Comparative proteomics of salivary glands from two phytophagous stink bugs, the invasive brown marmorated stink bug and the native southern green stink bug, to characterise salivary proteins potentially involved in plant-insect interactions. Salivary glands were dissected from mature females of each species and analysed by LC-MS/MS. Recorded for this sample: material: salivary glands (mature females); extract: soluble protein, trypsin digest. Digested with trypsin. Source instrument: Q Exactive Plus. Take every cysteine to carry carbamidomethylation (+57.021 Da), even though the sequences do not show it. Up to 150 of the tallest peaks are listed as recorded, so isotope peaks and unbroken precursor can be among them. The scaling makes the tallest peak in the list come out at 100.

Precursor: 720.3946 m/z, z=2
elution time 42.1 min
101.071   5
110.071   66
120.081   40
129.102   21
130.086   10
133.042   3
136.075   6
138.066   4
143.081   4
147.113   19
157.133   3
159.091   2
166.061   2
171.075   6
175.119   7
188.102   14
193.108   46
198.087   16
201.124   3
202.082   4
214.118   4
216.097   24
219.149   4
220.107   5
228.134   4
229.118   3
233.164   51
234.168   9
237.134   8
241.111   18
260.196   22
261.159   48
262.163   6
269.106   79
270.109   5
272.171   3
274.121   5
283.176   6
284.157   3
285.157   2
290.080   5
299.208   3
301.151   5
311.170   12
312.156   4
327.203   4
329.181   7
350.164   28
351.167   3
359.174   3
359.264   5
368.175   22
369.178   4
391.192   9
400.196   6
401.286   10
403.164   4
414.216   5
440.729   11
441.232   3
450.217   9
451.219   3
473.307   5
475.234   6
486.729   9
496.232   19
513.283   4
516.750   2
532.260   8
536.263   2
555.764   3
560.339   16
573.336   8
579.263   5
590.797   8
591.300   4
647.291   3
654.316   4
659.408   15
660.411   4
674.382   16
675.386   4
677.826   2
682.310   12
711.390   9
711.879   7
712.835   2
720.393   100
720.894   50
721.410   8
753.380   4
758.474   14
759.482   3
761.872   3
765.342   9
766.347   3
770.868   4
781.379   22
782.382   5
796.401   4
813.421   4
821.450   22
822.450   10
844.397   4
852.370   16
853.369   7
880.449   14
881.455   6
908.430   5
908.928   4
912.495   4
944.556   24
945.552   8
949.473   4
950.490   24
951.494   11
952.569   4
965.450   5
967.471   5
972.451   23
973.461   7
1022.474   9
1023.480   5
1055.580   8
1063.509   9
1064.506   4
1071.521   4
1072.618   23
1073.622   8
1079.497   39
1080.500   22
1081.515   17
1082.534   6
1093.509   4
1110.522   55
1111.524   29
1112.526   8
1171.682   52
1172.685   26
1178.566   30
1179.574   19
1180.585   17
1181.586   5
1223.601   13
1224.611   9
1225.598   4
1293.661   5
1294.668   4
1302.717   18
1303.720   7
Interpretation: HMVQWVVSNVLK 99%
Mods: none | Molecular formula: C66H106N18O16S | Theoretical neutral mass: 1438.7755 Da | Error: -0.6 ppm | Observed mass: 1438.775 Da | Stretches of unproven order: none
Peak labels:
147.113 → y1
260.196 → y2
359.264 → y3
473.307 → y4
560.339 → y5
659.408 → y6
758.474 → y7
944.556 → y8
1072.618 → y9
1171.682 → y10
1302.717 → y11
269.106 → b2
368.175 → b3
496.232 → b4
682.310 → b5
781.379 → b6
391.192 → b6^2
880.449 → b7
440.729 → b7^2
967.471 → b8
590.797 → b10^2
1293.661 → b11
129.102 → y1-H2O
130.086 → y1-NH3
1055.580 → y9-NH3
350.164 → b3-H2O
949.473 → b8-H2O
475.234 → b8-H2O^2
1063.509 → b9-H2O
532.260 → b9-H2O^2
241.111 → a2
654.316 → a5
753.380 → a6
711.390 → precursor-H2O^2
711.879 → precursor-NH3^2
720.393 → precursor^2
202.082 → int. SN
214.118 → int. NV
228.134 → int. VQ
301.151 → int. VSN
327.203 → int. NVL
359.174 → int. MVQ
513.283 → int. VQWV
101.071 → immonium Q
110.071 → immonium H
159.091 → immonium W
270.109 → b2 13C
351.167 → b3-H2O 13C
369.178 → b3 13C
441.232 → b7^2 13C
591.300 → b10^2 13C
660.411 → y6 13C
720.894 → precursor^2 13C
759.482 → y7 13C
782.382 → b6 13C
881.455 → b7 13C
945.552 → y8 13C
1064.506 → b9-H2O 13C
1073.622 → y9 13C
1172.685 → y10 13C
1294.668 → b11 13C
1303.720 → y11 13C
Apparently also in the isolation window: LFVGGLSWETSDK [z=2] - b2 261.159, y4 450.217, y5 579.263, b7 674.382, y6 765.342, y7 852.370, y8 965.450, y9 1022.474, y10 1079.497, y11 1178.566